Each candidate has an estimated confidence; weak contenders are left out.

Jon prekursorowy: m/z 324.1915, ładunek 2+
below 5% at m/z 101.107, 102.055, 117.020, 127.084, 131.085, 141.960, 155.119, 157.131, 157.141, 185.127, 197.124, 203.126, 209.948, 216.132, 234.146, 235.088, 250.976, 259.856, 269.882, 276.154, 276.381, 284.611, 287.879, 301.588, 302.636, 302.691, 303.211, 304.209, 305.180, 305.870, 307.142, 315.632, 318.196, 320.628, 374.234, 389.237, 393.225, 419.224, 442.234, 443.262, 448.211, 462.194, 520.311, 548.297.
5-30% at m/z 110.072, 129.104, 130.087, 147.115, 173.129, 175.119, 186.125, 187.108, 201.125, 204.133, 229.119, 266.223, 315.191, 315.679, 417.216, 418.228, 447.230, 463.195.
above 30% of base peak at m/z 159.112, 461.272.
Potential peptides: {"SVSAVGK": "65%"}
Precursor neutral mass: 646.368 Da
Peaks accounted for: 101.107 (Imm-K) | 129.104 (y1-H2O) | 130.087 (y1-NH3) | 147.115 (y1) | 159.112 (a2) | 186.125 (y2-H2O) | 187.108 (b2) | 204.133 (y2) | 315.191 (parent-H2O²⁺) | 315.679 (parent-NH3²⁺) | 374.234 (y4) | 443.262 (y5-H2O) | 461.272 (y5)

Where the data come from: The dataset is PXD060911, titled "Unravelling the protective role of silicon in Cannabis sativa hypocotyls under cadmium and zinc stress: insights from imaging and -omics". Derived from Cannabis sativa. Sample conditions: material: hypocotyl; treatment: cadmium + silicon. Proteolysis was carried out with trypsin. Setup: TripleTOF 6600, CID.